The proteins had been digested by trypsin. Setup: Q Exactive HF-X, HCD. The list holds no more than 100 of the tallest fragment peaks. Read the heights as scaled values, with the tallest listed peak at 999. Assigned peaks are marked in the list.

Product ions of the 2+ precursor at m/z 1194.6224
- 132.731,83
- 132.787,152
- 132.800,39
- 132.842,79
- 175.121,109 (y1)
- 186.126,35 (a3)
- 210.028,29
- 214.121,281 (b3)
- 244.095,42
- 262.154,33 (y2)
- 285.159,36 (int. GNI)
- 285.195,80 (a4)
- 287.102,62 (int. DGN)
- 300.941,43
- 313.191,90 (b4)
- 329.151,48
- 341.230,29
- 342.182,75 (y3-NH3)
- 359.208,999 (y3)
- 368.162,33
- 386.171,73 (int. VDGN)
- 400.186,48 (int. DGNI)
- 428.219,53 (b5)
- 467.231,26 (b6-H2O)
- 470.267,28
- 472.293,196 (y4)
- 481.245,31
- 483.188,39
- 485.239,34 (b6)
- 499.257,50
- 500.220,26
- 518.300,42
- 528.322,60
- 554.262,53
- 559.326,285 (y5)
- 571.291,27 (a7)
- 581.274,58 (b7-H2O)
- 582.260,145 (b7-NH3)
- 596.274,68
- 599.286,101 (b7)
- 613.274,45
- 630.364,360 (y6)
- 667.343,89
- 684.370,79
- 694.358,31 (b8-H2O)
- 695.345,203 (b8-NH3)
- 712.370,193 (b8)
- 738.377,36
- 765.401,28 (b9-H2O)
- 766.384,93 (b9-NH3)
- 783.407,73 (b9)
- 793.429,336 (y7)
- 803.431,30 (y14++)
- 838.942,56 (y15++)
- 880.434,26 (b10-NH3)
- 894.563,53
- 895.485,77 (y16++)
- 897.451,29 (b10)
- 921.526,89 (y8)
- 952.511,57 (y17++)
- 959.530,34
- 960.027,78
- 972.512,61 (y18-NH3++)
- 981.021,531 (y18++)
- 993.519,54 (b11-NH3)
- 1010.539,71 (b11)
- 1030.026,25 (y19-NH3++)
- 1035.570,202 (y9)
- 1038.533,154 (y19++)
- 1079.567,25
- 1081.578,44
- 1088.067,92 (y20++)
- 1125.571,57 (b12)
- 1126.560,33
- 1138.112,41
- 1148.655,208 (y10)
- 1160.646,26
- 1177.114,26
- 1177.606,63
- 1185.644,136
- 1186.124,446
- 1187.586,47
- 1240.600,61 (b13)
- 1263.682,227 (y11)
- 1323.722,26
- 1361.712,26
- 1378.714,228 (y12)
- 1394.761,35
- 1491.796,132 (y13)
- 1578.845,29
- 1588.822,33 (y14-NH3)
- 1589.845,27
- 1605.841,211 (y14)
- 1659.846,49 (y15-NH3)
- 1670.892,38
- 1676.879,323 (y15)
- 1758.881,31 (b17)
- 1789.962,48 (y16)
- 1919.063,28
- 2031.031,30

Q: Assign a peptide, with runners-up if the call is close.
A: GGVVDGNIANLDDINKYASLPSR
ID confidence: 99%

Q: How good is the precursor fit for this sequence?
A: By calculation the m/z is 1194.6113, which means an error of +9.3 ppm.

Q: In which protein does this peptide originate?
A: Large ribosomal subunit protein uL10 (rplJ, A0AB35G161, Leuconostoc gelidum), residues 111 to 133; number of other genes with the same peptide: 1.